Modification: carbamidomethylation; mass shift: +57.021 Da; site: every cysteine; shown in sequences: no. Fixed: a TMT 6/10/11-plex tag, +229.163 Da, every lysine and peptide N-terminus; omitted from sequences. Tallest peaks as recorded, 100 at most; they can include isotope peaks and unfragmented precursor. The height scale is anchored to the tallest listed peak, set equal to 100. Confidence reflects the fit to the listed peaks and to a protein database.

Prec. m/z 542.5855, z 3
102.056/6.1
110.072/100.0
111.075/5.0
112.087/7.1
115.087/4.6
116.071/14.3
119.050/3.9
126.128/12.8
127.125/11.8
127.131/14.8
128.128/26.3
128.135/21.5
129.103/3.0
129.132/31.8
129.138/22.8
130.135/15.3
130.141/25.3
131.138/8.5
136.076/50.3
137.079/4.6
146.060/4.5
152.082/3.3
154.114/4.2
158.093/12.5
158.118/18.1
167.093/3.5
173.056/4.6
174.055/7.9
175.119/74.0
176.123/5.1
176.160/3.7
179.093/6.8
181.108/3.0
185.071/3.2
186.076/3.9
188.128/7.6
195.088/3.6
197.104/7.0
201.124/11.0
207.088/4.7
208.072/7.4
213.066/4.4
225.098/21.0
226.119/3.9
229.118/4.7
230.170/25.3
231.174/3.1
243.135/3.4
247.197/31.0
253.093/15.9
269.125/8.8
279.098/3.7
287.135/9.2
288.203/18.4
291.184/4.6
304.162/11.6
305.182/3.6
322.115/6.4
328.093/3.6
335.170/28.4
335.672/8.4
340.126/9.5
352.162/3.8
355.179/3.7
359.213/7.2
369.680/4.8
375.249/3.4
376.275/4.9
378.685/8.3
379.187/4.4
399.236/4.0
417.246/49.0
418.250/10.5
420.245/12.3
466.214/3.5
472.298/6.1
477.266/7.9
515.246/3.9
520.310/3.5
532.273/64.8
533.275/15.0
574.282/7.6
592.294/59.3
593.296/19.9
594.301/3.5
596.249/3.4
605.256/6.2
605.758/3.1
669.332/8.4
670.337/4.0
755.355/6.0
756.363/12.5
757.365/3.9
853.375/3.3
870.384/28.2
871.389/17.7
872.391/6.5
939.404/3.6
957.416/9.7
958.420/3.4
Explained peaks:
immonium E	102.056
immonium H	110.072
immonium H+i	111.075
immonium R-17	112.087
tag reporter	126.128
tag reporter	127.125
tag reporter	127.131
tag reporter	128.128
tag reporter	128.135
tag reporter	129.132
tag reporter	129.138
tag reporter	130.135
tag reporter	130.141
tag reporter	131.138
immonium Y	136.076
immonium Y+i	137.079
y1-17	158.093
int. GD	173.056
y1	175.119
y1+i	176.123
int. SH-28	197.104
int. DI-28	201.124
int. SH-18	207.088
int. SH	225.098
int. DI	229.118
tag ion	230.170
tag ion+i	231.174
int. IE	243.135
int. HD	253.093
int. DY	279.098
y2-17	287.135
y2	304.162
int. DSH-18	322.115
y5^2	335.170
y5^2+i	335.672
int. DSH	340.126
y6-18^2	369.680
y6^2	378.685
y6^2+i	379.187
y3-18	399.236
y3	417.246
y3+i	418.250
b1	420.245
b2	477.266
y4-17	515.246
y4	532.273
y4+i	533.275
b3-18	574.282
b3	592.294
b3+i	593.296
b3+2i	594.301
b8-18^2	596.249
b8^2	605.256
b8^2+i	605.758
y5	669.332
y5+i	670.337
b4	755.355
y6	756.363
y6+i	757.365
y7-18	853.375
b5	870.384
b5+i	871.389
b5+2i	872.391
b6-18	939.404
b6	957.416
b6+i	958.420
Putative peptide: W(kyn)GDYDSHDIER
Certainty: highly likely, 90%
Modifications: oxidation to kynurenine on W1; Formula: C67[13C]4H101N18[15N]O25; Calculated monoisotopic mass: 1624.7321 Da; Precursor error: +1.6 ppm; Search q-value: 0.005; From protein: Pre-mRNA-processing-splicing factor 8 (Prpf8, Q99PV0); Residues: 1668-1678; Residues the ladder does not order: none

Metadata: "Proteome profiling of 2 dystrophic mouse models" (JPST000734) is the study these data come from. In terms of species, the sample is from Mus musculus. Sample conditions: strain: C57BL/6 background; material: tibialis anterior muscle; health: mixed: healthy and Duchenne muscular dystrophy models; multiplexed genotypes: wild type, mdx, mdx52 (3 mice each); fraction: IEF fraction 26. The proteins had been digested by trypsin. The peptide ions were fragmented by HCD; the mass spectrometer was Q Exactive.